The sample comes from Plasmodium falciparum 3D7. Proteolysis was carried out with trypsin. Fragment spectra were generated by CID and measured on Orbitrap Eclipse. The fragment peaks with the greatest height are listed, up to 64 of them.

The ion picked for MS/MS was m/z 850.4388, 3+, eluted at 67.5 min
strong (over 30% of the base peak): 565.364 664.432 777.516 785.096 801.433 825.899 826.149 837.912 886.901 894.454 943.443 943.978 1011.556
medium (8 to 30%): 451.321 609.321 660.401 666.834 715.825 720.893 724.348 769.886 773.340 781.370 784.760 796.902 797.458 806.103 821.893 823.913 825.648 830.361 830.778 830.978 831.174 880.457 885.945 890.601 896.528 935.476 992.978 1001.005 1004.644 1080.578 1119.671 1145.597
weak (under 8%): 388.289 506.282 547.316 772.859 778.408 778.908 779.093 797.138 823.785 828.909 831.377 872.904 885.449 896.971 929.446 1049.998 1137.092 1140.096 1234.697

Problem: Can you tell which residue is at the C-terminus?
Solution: The residue is lysine (K).

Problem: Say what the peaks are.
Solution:
y1	451.32
b6^2	506.28
b2	547.32
y2	565.36
b8-98^2	609.32
b3	660.40
y3	664.43
b9-98^2	666.83
b9^2	715.83
y10-98^2	720.89
b10-98^2	724.35
y10^2	769.89
b10^2	773.34
y4	777.52
y11-98^2	778.41
y11-98^2 M+1	778.91
b11-98^2	781.37
b4	797.46
b11^2	830.36
b12-98^2	837.91
b12^2	886.90
y5	890.60
b13-98^2	894.45
b5	896.53
b13^2	943.44
b14^2	992.98
b15-98^2	1001.01
y6	1004.64
b6	1011.56
b15^2	1050.00
b7-98	1080.58
y7	1119.67
y8	1234.70

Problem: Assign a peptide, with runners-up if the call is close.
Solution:
  [+304.2071]-QNIHVDS[+79.9663]HDDNLIVNK[+304.2071] (prob. 0.99)

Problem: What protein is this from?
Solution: AP2 domain transcription factor, putative (PF3D7_0802100, Q8IAM1), residues 2465 to 2480.

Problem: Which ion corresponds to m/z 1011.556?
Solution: m/z 1011.556 is labelled b6, which refers to the first 6 residues (QNIHVD), charge 1+.

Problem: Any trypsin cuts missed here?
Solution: There are none.

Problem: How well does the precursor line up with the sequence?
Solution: Against the calculated m/z of 850.4383, the error is +0.5 ppm.